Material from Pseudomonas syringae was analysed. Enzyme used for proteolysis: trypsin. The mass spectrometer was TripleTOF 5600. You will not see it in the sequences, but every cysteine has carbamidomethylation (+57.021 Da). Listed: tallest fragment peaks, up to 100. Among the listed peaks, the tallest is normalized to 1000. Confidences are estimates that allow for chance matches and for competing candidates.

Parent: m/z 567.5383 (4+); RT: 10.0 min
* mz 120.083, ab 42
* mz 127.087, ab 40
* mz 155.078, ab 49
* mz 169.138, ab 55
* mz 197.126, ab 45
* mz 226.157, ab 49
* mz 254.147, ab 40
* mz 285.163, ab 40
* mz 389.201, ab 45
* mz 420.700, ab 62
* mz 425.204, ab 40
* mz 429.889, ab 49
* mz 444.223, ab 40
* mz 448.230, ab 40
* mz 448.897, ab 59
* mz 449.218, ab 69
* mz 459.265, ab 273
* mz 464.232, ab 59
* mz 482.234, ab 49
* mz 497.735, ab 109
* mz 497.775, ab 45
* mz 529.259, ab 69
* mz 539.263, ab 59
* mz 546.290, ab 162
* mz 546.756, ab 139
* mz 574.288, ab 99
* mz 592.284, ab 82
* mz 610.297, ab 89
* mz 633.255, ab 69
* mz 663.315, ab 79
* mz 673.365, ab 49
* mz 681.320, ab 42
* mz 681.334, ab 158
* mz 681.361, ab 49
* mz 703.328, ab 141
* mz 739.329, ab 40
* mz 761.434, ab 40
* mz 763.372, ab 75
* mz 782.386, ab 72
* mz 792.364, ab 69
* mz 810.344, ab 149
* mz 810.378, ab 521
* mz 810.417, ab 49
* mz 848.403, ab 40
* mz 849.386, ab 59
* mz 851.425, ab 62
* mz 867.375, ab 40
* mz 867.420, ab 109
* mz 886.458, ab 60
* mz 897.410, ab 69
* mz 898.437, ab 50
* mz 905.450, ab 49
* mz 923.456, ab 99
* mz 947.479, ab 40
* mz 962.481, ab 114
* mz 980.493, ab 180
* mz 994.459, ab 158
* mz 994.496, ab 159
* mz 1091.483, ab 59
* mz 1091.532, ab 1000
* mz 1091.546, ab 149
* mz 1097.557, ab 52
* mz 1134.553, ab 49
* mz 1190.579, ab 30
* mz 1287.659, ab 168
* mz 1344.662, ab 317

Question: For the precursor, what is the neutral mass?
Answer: 2266.124 Da, i.e. (m/z − 1.00728) × 4.

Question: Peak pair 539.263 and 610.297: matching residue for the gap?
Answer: The observed gap, 71.034, agrees with the residue mass of alanine (A), 71.037.

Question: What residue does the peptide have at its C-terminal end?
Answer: R (arginine).

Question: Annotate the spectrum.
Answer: 197.126 internal-PV, 254.147 internal-GPV, 420.700 y8^2, 429.889 y13^3, 448.897 y14^3, 449.218 y9^2, 459.265 y5, 464.232 b5-18, 482.234 b5, 497.735 y10^2, 539.263 b6, 574.288 y6, 592.284 b7-18, 610.297 b7, 663.315 b8-18, 681.334 b8, 703.328 y7, 792.364 b9-18, 810.378 b9, 897.410 y9, 905.450 b10-18, 923.456 b10, 962.481 b11-18, 980.493 b11, 994.459 y10, 1091.532 y11, 1190.579 y12, 1287.659 y13, 1344.662 y14

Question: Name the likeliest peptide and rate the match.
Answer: GSHTVGAAELGPVPPGHEDVGGAR
Probability: 0.99

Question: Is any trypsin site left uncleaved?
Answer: No, none.